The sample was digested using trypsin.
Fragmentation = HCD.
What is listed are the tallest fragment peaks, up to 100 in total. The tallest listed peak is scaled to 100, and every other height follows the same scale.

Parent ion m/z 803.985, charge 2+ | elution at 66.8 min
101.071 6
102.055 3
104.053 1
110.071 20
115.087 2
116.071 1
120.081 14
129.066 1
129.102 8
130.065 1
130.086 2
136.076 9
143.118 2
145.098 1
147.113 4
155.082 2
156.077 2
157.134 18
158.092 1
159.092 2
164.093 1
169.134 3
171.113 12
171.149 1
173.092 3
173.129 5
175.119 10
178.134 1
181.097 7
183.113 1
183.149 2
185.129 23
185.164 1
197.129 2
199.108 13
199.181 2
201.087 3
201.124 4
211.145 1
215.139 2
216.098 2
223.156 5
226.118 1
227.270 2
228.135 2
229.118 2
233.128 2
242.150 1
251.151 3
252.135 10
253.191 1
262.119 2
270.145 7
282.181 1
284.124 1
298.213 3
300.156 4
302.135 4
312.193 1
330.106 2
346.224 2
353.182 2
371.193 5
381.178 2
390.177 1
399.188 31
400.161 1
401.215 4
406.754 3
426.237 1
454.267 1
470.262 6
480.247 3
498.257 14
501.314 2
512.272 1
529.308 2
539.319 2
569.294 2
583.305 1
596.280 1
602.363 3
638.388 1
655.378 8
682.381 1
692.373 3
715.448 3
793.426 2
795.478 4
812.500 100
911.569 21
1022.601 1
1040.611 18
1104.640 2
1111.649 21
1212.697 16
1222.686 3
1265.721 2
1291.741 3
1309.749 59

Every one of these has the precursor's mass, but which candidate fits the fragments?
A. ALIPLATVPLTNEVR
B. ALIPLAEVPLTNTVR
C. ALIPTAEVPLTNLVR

C fits best.

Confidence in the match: 0.99
What each peak is:
102.055 Imm-E
145.098 int TA-CO
155.082 int TA-H2O
157.134 a(2)
158.092 y(1)-NH3
169.134 int VP-CO
171.113 int PT-CO
173.092 int TA
175.119 y(1)
181.097 int PT-H2O
183.149 int IP-CO
185.129 b(2)
197.129 int VP
199.108 int PT
201.087 int AE
201.124 int EV-CO
211.145 int IP
215.139 int LT
216.098 int TN
228.135 int NL
229.118 int EV
252.135 int PTA-H2O
270.145 int PTA
284.124 int TAE-H2O
298.213 b(3)
300.156 int AEV
302.135 int TAE
312.193 int IPT
399.188 int PTAE
406.754 y(7)++
426.237 int PLTN
498.257 int PTAEV
501.314 y(4)
539.319 int PLTNL
602.363 y(5)
638.388 int PLTNLV
655.378 y(12)++
715.448 y(6)
812.500 y(7)
911.569 y(8)
1022.601 y(9)-H2O
1040.611 y(9)
1111.649 y(10)
1212.697 y(11)
1291.741 y(12)-H2O
1309.749 y(12)